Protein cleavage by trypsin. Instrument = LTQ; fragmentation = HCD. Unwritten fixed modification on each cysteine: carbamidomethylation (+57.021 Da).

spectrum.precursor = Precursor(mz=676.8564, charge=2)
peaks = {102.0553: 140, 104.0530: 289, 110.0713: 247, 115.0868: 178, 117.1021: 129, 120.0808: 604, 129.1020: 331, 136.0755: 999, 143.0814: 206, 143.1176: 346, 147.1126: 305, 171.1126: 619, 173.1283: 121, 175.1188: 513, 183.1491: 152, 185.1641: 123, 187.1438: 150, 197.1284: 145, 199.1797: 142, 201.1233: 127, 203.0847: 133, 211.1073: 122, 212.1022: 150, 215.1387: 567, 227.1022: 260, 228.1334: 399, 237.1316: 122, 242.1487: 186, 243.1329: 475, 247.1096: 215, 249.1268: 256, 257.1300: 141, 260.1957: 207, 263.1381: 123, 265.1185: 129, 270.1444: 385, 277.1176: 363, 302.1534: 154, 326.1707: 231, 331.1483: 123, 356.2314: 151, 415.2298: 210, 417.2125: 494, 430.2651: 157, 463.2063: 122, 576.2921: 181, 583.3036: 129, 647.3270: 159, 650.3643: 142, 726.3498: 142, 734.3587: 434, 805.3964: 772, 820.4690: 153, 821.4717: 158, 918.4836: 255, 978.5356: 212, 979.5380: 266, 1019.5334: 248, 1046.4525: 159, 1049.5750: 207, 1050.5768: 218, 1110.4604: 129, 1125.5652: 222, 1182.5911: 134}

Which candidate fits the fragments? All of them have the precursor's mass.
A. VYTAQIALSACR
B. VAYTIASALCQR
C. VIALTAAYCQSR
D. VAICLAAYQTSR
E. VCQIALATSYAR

VAYTIASALCQR, choice B.

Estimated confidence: 99%
Explained peaks:
| m/z | ion |
|---|---|
| 136.0755 | Y immonium |
| 143.1176 | a2 |
| 171.1126 | b2 |
| 175.1188 | y1 |
| 417.2125 | b4-18 |
| 463.2063 | y3 |
| 576.2921 | y4 |
| 647.3270 | y5 |
| 734.3587 | y6 |
| 805.3964 | y7 |
| 918.4836 | y8 |
| 1019.5334 | y9 |
| 1182.5911 | y10 |